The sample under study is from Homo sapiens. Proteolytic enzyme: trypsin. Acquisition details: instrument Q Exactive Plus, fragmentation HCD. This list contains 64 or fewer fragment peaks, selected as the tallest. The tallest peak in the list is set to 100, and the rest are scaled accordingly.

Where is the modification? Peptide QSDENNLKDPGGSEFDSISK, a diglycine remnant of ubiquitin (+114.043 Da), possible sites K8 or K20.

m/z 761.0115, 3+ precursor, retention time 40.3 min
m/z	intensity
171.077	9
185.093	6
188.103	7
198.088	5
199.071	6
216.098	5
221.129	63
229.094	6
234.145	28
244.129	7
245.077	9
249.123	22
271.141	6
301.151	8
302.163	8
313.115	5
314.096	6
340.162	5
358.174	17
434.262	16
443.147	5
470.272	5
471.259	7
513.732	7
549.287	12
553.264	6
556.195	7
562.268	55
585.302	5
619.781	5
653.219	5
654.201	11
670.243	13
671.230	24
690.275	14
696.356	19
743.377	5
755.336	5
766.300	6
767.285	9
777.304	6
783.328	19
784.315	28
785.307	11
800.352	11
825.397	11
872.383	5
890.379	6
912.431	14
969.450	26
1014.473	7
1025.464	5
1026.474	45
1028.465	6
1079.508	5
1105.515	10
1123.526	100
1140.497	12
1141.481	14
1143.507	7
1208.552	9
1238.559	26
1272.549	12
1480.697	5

The modification resides on K8; written in full, QSDENNLK(gg)DPGGSEFDSISK. On the basis of y2+ at 234.145, y11++ at 562.268 and y11+ at 1123.526, the site that fits is K8, not K20.

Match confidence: 0.99
Fragment assignments: 188.10 [a2+] | 198.09 [b2-H2O+] | 199.07 [b2-NH3+] | 216.10 [b2+] | 229.09 [internal-NN] | 234.15 [y2+] | 245.08 [internal-DE] | 313.12 [b3-H2O+] | 314.10 [b3-NH3+] | 358.17 [internal-K(gg)D] | 434.26 [y4+] | 443.15 [b4-NH3+] | 470.27 [internal-NLK(gg)] | 471.26 [internal-LK(gg)D] | 549.29 [y5+] | 553.26 [y11-H2O++] | 556.20 [b5-H2O+] | 562.27 [y11++] | 585.30 [internal-NLK(gg)D] | 619.78 [y12++] | 670.24 [b6-H2O+] | 671.23 [b6-NH3+] | 696.36 [y6+] | 755.34 [p-NH3+++] | 783.33 [b7-H2O+] | 784.32 [b7-NH3+] | 825.40 [y7+] | 912.43 [y8+] | 969.45 [y9+] | 1025.46 [b8-H2O+] | 1026.47 [y10+] | 1105.52 [y11-H2O+] | 1123.53 [y11+] | 1140.50 [b9-H2O+] | 1141.48 [b9-NH3+] | 1238.56 [y12+] | 1480.70 [y13+]